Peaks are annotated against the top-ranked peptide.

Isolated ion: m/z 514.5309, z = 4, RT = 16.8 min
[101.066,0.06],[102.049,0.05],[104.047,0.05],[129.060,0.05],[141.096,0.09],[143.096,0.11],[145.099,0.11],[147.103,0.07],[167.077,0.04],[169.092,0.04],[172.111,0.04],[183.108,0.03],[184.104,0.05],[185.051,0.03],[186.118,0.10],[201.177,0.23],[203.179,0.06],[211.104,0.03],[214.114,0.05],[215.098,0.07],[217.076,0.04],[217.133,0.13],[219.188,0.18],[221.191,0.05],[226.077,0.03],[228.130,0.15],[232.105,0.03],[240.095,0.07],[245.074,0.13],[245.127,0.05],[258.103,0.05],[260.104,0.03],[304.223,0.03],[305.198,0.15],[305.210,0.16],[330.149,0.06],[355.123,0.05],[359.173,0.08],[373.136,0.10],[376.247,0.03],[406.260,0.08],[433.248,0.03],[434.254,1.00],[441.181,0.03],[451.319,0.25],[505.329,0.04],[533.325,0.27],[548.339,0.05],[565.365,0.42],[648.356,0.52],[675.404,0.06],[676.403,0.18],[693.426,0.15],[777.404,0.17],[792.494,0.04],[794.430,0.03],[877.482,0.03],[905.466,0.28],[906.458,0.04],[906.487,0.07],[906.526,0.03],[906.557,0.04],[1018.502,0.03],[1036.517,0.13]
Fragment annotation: 451.319 [y1 +K[iTRAQ8plex]]; 565.365 [y2 +N]; 693.426 [y3 +Q]; 792.494 [y4 +V]; 906.526 [y5 +N]; 434.254 [b1 +[iTRAQ8plex]-E]; 533.325 [b2 +V]; 648.356 [b3 +D]; 777.404 [b4 +E]; 905.466 [b5 +Q]; 1036.517 [b6 +M]; 548.339 [y2-17]; 676.403 [y3-17]; 1018.502 [b6-18]; 406.260 [a1]; 505.329 [a2]; 373.136 [internal DEQ]
Top candidate: [iTRAQ8plex]-EVDEQMINVQNK[iTRAQ8plex]
Match confidence: 50%
Close rivals: [iTRAQ8plex]-EVDEQMLNVQNK[iTRAQ8plex], probability 50%
Neutral mass: 2054.094 Da

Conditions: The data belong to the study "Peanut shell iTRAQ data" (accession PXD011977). Organism: Arachis hypogaea. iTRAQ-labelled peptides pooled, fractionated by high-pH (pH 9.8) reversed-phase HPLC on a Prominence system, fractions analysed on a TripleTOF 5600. Experimental condition: run type: fraction series; material: shell; extract: high-pH reversed-phase peptide fraction; itraq channels: mixed treatment conditions. Proteins were proteolysed with trypsin. Spectra from TripleTOF 5600.